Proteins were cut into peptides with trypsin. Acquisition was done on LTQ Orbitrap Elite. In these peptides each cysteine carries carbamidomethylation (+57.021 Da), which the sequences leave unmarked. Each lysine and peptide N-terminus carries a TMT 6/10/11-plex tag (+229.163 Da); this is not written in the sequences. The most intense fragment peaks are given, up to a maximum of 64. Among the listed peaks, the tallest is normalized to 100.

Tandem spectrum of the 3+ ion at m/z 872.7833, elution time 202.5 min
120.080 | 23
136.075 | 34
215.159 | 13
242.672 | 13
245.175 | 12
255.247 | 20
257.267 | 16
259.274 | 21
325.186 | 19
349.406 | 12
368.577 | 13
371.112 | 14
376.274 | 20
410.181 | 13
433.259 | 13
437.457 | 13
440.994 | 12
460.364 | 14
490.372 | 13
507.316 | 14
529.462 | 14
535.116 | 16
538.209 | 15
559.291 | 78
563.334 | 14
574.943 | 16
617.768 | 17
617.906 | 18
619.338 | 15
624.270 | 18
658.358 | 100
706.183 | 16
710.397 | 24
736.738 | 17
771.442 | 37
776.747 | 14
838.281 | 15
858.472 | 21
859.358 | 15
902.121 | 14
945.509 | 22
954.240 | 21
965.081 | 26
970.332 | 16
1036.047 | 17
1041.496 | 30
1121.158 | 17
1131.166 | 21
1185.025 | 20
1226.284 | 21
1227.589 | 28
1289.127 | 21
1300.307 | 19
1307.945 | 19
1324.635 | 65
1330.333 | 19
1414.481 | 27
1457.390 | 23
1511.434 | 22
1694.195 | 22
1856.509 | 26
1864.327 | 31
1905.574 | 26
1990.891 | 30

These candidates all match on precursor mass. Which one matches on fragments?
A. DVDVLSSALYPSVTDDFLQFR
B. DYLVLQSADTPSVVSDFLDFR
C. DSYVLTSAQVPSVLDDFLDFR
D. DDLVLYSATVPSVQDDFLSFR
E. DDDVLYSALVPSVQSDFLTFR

A, sequence DVDVLSSALYPSVTDDFLQFR. b and y ions with a match: 10 for A, 0 for B, 0 for C, 0 for D and 0 for E.

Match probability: 0.99
Peak labels: 563.33 -> y4 | 710.40 -> y5 | 1041.50 -> y8 | 1227.59 -> y10 | 1324.64 -> y11 | 559.29 -> b3 | 658.36 -> b4 | 771.44 -> b5 | 858.47 -> b6 | 945.51 -> b7 | 120.08 -> Imm-F | 136.08 -> Imm-Y